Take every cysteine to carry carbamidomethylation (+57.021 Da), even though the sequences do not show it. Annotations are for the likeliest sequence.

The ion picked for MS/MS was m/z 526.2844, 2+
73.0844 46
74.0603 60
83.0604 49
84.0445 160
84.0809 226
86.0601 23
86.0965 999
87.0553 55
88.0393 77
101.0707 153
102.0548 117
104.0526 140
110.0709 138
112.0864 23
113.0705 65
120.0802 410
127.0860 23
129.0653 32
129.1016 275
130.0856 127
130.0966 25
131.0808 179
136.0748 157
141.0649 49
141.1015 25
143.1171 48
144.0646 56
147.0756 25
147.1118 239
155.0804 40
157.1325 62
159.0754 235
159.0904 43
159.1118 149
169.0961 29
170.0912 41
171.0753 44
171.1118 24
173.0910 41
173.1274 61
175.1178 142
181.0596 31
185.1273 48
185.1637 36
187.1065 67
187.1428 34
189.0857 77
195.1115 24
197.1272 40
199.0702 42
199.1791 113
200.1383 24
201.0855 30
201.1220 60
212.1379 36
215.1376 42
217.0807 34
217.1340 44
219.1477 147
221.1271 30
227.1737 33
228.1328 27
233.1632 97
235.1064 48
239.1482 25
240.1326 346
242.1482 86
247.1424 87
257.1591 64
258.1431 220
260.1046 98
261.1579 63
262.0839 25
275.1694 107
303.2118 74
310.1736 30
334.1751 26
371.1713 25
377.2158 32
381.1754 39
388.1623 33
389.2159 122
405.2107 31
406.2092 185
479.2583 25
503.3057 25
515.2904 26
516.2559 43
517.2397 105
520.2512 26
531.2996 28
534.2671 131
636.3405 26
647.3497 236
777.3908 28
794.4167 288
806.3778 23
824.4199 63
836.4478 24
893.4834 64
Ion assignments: 147.11 y(1) +K | 275.17 y(2) +Q | 406.21 y(3) +M | 534.27 y(4) +Q | 647.35 y(5) +I | 794.42 y(6) +F | 893.48 y(7) +V | 159.08 b(2) +AS | 258.14 b(3) +V | 405.21 b(4) +F | 777.39 b(7) +IQM | 129.10 y(1)-H2O | 130.09 y(1)-NH3 | 257.16 y(2)-H2O | 516.26 y(4)-H2O | 517.24 y(4)-NH3 | 141.06 b(2)-H2O | 240.13 b(3)-H2O | 131.08 a(2) | 377.22 a(4) | 159.11 int(SV-CO) | 169.10 int(SV-H2O) | 187.11 int(SV) | 219.15 int(VF-CO) | 233.16 int(FI-CO) | 242.15 int(IQ) | 247.14 int(VF) | 260.10 int(QM) | 261.16 int(FI) | 334.18 int(SVF) | 388.16 int(QMQ) | 389.22 int(FIQ) | 520.25 int(FIQM) | 84.04 Imm-Q-NH3 | 84.08 Imm-K-NH3 | 86.10 Imm-L/I | 101.07 Imm-Q | 104.05 Imm-M | 120.08 Imm-F
Peptide call: ASVFIQMQK [near certain, 99%]
Monoisotopic mass: 1050.5532 Da; Precursor mass error: +1.0 ppm; Intensity explained: 68%; Protein: ST13 Hsp70 interacting protein (st13, A0A671VZD4); Observed mass: 1050.554 Da; Order not shown by the fragments: A1-S2

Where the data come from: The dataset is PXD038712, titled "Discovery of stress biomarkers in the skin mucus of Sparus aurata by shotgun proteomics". organism=Sparus aurata. Recorded for this sample: material: skin mucus; treatment: hypoxia. The digesting enzyme was trypsin. Measurements were performed with Q Exactive as the instrument.